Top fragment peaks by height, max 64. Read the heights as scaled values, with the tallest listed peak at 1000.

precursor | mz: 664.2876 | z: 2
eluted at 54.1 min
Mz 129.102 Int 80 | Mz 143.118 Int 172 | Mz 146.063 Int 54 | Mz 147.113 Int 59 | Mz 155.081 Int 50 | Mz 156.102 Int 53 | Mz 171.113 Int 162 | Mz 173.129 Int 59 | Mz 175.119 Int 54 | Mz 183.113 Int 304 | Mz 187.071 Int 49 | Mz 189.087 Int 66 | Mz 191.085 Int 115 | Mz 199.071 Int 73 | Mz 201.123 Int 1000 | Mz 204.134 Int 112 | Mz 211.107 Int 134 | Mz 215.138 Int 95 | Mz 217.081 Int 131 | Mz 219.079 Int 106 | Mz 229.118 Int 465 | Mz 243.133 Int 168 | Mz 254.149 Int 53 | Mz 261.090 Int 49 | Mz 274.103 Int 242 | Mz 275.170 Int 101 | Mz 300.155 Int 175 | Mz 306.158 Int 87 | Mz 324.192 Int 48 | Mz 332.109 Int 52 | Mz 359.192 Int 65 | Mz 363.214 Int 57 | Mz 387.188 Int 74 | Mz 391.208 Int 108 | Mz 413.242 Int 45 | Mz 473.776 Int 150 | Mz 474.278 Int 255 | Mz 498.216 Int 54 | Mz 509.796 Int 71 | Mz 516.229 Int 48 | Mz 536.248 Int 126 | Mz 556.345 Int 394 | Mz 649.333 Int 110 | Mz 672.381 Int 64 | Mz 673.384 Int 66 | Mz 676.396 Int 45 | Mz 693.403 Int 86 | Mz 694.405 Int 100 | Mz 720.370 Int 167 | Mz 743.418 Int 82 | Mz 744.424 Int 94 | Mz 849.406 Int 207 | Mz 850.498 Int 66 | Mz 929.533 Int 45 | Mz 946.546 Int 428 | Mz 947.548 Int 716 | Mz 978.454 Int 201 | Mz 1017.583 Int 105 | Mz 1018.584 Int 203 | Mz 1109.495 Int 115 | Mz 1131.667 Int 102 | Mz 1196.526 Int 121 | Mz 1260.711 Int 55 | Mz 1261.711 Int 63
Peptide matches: {"MSMEEAITEMR": "high"}
Matched intensity: 16%
Order not fixed by the main ion series: T8-E9
What each peak is: 175.119 (y1); 306.158 (y2); 536.248 (y4); 649.333 (y5); 720.370 (y6); 849.406 (y7); 978.454 (y8); 1109.495 (y9); 1196.526 (y10); 219.079 (b2); 332.109 (b3-H2O); 191.085 (a2)
Probable co-eluting peptide: EVISEGLELAPGVHPALAGK (3+), giving 147.113 (y1); 204.134 (y2); 229.118 (b2); 275.170 (y3); 556.345 (y6); 693.403 (y7); 946.546 (y10); 1017.583 (y11)

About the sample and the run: Recorded for this sample: organism: Metallosphaera javensis; material: whole cells; treatment: none (host monoculture). The digest was prepared with trypsin. The measurements used Orbitrap Exploris 480 as the mass spectrometer and HCD for fragmentation.